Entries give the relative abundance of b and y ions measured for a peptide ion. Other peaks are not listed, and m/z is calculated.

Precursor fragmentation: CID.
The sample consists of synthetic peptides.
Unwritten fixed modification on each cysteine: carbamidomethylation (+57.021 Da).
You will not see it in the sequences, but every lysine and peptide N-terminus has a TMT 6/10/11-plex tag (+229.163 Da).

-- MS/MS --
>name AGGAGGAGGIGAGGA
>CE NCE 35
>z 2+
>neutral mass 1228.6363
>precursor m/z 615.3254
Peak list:
204.098 68 [y3]
275.135 54 [y4]
301.207 95 [b1]
332.156 392 [y5]
358.229 27 [b2]
415.250 68 [b3]
445.241 122 [y6]
486.287 257 [b4]
502.262 108 [y7]
543.309 176 [b5]
559.283 243 [y8]
600.330 473 [b6]
630.321 81 [y9]
671.367 243 [b7]
687.342 54 [y10]
728.389 135 [b8]
744.363 108 [y11]
785.410 162 [b9]
815.401 135 [y12]
872.422 41 [y13]
898.494 1000 [b10]
929.444 54 [y14]
955.516 135 [b11]
1026.553 189 [b12]

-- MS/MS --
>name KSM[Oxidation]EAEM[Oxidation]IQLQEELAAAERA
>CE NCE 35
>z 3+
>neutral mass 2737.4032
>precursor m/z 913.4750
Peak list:
375.199 94 [y3]
446.236 250 [y4]
475.773 94 [b4^2]
511.291 62 [b5^2]
517.273 344 [y5]
544.273 156 [y10^2]
575.813 188 [b6^2]
587.428 62 [b1]
588.310 406 [y6]
649.330 250 [b7^2]
674.460 250 [b2]
701.394 344 [y7]
705.872 469 [b8^2]
769.902 469 [b9^2]
794.904 438 [y14^2]
821.496 62 [b3]
826.444 1000 [b10^2]
830.437 375 [y8]
859.425 94 [y15^2]
890.473 125 [b11^2]
950.538 31 [b4]
954.994 188 [b12^2]
959.479 562 [y9]
1019.516 406 [b13^2]
1021.575 94 [b5]
1076.498 375 [y19^2]
1087.538 688 [y10]
1111.576 406 [b15^2]
1147.095 312 [b16^2]
1150.618 156 [b6]
1182.613 156 [b17^2]
1200.622 594 [y11]
1247.135 31 [b18^2]
1297.653 31 [b7]
1328.680 312 [y12]
1410.737 62 [b8]
1441.765 94 [y13]
1588.800 31 [y14]

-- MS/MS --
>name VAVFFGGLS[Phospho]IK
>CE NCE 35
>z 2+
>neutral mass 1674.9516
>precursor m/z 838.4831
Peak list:
329.239 220 [b1]
376.276 860 [y1]
400.276 350 [b2]
413.735 80 [y5^2]
442.246 30 [y6^2]
489.360 600 [y2]
499.344 770 [b3]
515.780 40 [y7^2]
589.315 100 [y8^2]
638.849 180 [y9^2]
646.413 590 [b4]
656.358 220 [y3]
674.367 300 [y10^2]
769.442 300 [y4]
793.481 1000 [b5]
826.464 80 [y5]
850.502 250 [b6]
883.485 200 [y6]
907.524 200 [b7]
1020.608 340 [b8]
1030.554 190 [y7]
1177.622 200 [y8]
1187.606 40 [b9]
1276.690 130 [y9]
1300.690 140 [b10]
1347.728 140 [y10]

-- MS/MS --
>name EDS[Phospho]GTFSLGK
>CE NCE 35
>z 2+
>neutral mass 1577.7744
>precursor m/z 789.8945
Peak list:
359.213 160 [b1]
376.276 230 [y1]
433.297 300 [y2]
474.240 820 [b2]
546.381 200 [y3]
553.278 30 [y8^2]
633.413 360 [y4]
641.238 20 [b3]
698.260 10 [b4]
780.482 1000 [y5]
799.307 10 [b5]
881.529 100 [y6]
938.551 880 [y7]
946.376 80 [b6]
1033.408 20 [b7]
1105.549 390 [y8]
1146.492 10 [b8]
1203.513 100 [b9]
1220.576 70 [y9]

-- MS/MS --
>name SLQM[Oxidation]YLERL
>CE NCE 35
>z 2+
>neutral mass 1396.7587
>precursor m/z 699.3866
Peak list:
288.203 458 [y2]
317.202 250 [b1]
417.246 83 [y3]
420.718 83 [y6^2]
430.286 208 [b2]
530.330 167 [y4]
558.345 375 [b3]
633.839 1000 [b8^2]
693.393 83 [y5]
705.380 250 [b4]
840.428 167 [y6]
868.444 292 [b5]
968.487 167 [y7]
981.528 333 [b6]
1081.571 167 [y8]
1110.570 583 [b7]

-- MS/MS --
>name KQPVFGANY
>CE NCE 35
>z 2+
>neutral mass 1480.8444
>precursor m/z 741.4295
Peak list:
296.124 20 [y2]
456.308 180 [b4^2]
529.842 300 [b5^2]
558.352 170 [b6^2]
571.251 40 [y5]
587.428 110 [b1]
593.871 240 [b7^2]
650.893 1000 [b8^2]
715.487 170 [b2]
767.372 60 [y7]
895.431 20 [y8]
911.608 140 [b4]
1058.676 50 [b5]
1115.698 20 [b6]
1186.735 50 [b7]

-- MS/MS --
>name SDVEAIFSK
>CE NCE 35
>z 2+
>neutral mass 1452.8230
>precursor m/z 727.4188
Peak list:
317.202 110 [b1]
376.276 510 [y1]
432.229 1000 [b2]
462.274 10 [y6^2]
463.308 530 [y2]
531.298 320 [b3]
610.376 890 [y3]
660.340 990 [b4]
731.377 410 [b5]
794.497 610 [y5]
844.461 650 [b6]
923.540 380 [y6]
991.530 250 [b7]
1022.608 840 [y7]
1078.562 240 [b8]
1137.635 120 [y8]